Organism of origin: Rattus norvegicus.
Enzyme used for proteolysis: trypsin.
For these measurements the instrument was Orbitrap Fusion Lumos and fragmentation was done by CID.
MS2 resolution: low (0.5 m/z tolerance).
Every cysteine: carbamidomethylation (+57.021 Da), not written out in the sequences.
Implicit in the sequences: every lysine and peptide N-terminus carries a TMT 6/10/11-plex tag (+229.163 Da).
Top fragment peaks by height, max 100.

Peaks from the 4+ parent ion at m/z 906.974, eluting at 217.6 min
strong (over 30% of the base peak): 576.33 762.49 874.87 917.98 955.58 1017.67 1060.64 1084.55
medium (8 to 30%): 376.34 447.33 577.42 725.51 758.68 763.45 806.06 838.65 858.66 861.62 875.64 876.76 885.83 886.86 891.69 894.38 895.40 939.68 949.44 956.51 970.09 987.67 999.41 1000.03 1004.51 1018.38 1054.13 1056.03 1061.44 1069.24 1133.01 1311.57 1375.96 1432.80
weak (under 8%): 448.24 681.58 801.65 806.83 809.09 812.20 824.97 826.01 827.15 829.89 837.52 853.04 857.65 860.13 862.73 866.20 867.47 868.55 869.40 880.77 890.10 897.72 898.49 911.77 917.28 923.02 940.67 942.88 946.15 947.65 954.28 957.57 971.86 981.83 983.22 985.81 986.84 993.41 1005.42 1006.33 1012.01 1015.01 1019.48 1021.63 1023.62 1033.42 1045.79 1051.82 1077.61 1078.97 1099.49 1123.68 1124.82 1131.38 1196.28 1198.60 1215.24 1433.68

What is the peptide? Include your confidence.
NPNAVLTCVDDSLSQEYQKELWEAK
Chance of being right: 99%

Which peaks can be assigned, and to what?
376.34 = y1, 447.33 = y2, 448.24 = y2 isotope, 576.33 = y3, 577.42 = y3 isotope, 725.51 = b5, 758.68 = b12++, 762.49 = y4, 763.45 = y4 isotope, 806.06 = b13-H2O++, 838.65 = b6, 857.65 = y5-H2O, 858.66 = b14++, 891.69 = y10++, 939.68 = b7, 955.58 = y11++, 999.41 = y12++, 1004.51 = y6, 1005.42 = y6 isotope, 1056.03 = y13++, 1133.01 = b18++, 1198.60 = b9, 1311.57 = b19++, 1375.96 = b20++

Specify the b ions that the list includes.
b5, b6, b7, b9, b12, b14, b18, b19 and b20.

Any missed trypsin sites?
Missed cleavages: 1; C-terminal to K19.

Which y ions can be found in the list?
y1, y2, y3, y4, y6, y10, y11, y12 and y13.